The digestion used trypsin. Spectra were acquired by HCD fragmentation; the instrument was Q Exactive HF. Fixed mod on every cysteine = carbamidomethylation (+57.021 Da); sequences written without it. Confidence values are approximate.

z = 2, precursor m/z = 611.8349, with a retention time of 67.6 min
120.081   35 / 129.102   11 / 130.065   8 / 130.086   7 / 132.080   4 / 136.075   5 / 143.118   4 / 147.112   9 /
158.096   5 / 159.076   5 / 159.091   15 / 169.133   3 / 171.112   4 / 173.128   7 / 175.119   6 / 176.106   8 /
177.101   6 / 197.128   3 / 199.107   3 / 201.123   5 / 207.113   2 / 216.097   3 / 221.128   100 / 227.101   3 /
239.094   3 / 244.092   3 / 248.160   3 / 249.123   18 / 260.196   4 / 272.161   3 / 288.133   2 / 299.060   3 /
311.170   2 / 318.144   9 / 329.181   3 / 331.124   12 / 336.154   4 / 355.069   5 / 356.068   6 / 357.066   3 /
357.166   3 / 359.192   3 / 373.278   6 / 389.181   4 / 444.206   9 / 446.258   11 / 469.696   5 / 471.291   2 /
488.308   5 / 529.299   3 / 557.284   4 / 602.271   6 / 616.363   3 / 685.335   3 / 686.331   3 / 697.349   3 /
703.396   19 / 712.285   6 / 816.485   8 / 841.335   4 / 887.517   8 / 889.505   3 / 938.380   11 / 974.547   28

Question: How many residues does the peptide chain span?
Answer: The peptide is 11 residues long.

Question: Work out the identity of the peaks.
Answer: y1 +K (147.11), y2 +L (260.20), y3 +L (373.28), y4 +D (488.31), y5 +Q (616.36), y6 +S (703.40), y7 +L (816.49), y8 +A (887.52), y9 +S (974.55), b2 +TF (249.12), b3 +S (336.15), y1-H2O (129.10), y1-NH3 (130.09), b3-H2O (318.14), b4-H2O (389.18), a2 (221.13), int(SA) (159.08), int(LS-CO) (173.13), int(LS) (201.12), int(SQ) (216.10), int(QD) (244.09), int(SAL) (272.16), int(LSQ-H2O) (311.17), int(LSQ) (329.18), int(SQD) (331.12), int(SALS) (359.19), int(LSQD) (444.21), imm F (120.08)

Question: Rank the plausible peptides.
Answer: TFSALSQDLLK
Confidence: high
Other candidates: none close

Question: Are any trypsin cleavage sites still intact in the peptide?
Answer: Count: 0.

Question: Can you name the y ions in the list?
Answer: y1, y2, y3, y4, y5, y6, y7, y8 and y9.

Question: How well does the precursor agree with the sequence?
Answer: The theoretical value, m/z 611.8375, yields a relative error of -4.3 ppm.